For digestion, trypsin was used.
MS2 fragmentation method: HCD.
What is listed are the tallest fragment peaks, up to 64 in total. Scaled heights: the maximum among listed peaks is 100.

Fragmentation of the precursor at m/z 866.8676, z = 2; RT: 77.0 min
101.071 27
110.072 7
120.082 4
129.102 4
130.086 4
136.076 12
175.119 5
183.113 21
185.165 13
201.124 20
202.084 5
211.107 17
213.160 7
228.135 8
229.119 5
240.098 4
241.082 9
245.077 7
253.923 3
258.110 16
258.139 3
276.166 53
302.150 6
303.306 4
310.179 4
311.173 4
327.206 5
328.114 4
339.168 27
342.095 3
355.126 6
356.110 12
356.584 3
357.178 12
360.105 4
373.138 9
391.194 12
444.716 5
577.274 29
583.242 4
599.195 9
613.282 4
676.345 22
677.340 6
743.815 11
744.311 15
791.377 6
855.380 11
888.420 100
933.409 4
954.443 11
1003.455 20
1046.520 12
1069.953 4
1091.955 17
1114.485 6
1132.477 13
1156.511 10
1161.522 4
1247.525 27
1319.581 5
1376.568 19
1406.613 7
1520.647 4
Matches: {"EVQEDEDPDVWDTR": 0.99}
Elemental formula: C72H105N19O31
Bond coverage: 12 of 13
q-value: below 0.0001
Neutral mass: 1731.721 Da
Residues whose order the peaks leave open: E1-V2
Interpreted peaks:
- Imm-Q, 101.071
- y1, 175.119
- a2, 201.124
- b2-H2O, 211.107
- int(VQ), 228.135
- b2, 229.119
- int(QE-H2O), 240.098
- int(ED), 245.077
- int(QE), 258.110
- y2, 276.166
- int(DPD), 328.114
- b3-H2O, 339.168
- int(DED-H2O), 342.095
- int(QED-H2O), 355.126
- b3, 357.178
- int(DED), 360.105
- int(QED), 373.138
- y3, 391.194
- y7(2+), 444.716
- y4, 577.274
- b5-H2O, 583.242
- y5, 676.345
- y12-H2O(2+), 743.815
- y12-NH3(2+), 744.311
- y6, 791.377
- y7, 888.420
- y8, 1003.455
- y9-H2O, 1114.485
- y9, 1132.477
- y10, 1247.525
- y11, 1376.568